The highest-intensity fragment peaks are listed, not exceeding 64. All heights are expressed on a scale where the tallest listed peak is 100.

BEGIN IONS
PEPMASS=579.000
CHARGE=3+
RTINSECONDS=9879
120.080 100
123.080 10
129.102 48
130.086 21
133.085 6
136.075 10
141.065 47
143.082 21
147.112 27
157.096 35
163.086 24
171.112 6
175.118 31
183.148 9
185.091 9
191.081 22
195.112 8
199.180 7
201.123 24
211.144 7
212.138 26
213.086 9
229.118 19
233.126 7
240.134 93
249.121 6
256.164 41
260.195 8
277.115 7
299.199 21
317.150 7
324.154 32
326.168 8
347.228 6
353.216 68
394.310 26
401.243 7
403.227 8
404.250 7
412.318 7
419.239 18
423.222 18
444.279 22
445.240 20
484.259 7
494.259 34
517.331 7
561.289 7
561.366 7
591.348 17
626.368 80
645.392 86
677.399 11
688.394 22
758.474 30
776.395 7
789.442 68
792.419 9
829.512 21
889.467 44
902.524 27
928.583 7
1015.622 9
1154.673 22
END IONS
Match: [Carbamyl]-PVIMPPEVAIGALGSIK - 0.90
Mods: carbamylation on the N-terminus | Calculated mass: 1733.9750 Da | Matched intensity: 56% | Backbone bonds with an ion: 14 of 16 | Measured neutral mass: 1733.978 Da | Residues the ladder does not order: P6-E7, G11-A12
Peak annotations: y1-H2O (129.102) | y1-NH3 (130.086) | b1 (141.065) | y1 (147.112) | int. VA (171.112) | int. PP (195.112) | int. SI (201.123) | a2 (212.138) | int. EV (229.118) | b2 (240.134) | y2 (260.195) | int. PPE (324.154) | int. PEV (326.168) | y3 (347.228) | b3 (353.216) | y4 (404.250) | int. PPEV (423.222) | b4 (484.259) | int. PPEVA (494.259) | y5 (517.331) | y13^2 (626.368) | y7 (645.392) | y8 (758.474) | y16-NH3^2 (789.442) | y9 (829.512) | y10 (928.583) | y12 (1154.673)

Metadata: Organism(s): Homo sapiens. Sample details: run type: fraction series; strain: HEK293; material: cells; dose: 1 mg peptide; fraction: 01. The peptides come from proteins digested with trypsin. The peptide ions were fragmented by HCD.